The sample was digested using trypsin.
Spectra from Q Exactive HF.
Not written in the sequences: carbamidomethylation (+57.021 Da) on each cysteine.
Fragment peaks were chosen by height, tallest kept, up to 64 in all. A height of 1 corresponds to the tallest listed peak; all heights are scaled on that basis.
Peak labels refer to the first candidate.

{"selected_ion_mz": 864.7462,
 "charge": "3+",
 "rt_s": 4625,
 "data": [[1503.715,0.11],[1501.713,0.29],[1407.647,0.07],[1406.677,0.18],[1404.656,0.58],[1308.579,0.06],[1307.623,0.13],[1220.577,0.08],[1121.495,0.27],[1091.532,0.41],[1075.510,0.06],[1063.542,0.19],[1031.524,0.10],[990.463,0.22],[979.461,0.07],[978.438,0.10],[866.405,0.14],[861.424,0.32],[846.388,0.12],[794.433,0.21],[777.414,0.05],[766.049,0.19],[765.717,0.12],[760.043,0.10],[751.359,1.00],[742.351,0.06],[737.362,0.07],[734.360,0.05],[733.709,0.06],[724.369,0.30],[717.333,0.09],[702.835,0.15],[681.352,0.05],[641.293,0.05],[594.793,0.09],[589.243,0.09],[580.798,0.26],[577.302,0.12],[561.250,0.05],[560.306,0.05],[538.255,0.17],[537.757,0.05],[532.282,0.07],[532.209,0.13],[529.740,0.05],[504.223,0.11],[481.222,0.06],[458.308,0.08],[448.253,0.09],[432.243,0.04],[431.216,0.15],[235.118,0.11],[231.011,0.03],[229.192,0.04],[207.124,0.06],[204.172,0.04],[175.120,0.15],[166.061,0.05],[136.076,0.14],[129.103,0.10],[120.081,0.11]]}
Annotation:
mz,ion
751.359,y13²⁺
1404.656,y12
1091.532,b10
861.424,y7
724.369,y6
1501.713,y13
1121.495,y9
990.463,y8
1063.542,a10
766.049,y20³⁺ isotope
175.120,y1
431.216,y7²⁺
702.835,y12²⁺
866.405,b16²⁺
532.209,b5
1307.623,y11
846.388,b8-H2O
577.302,y5
765.717,y20³⁺
120.081,F immonium
235.118,PH internal
504.223,a5
978.438,b9
589.243,b6
717.333,b7
594.793,b11²⁺
448.253,y4
1220.577,y10
742.351,y13-H2O²⁺
207.124,PH-CO internal
641.293,PPSVME internal
681.352,PHGKFN internal
561.250,y9²⁺
537.757,b10-NH3²⁺
Top candidate: [-17.0265]-QADPHGKFNLPPSVMEHFETATR (99%)
PTMs: cyclisation to pyroglutamate on the N-terminus
Precursor mass error: -2.3 ppm
Bond coverage: 16 of 22
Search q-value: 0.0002
Measured neutral mass: 2591.217 Da
Order taken from the database: Q1-D3, P4-H5, F8-N9, T20-T22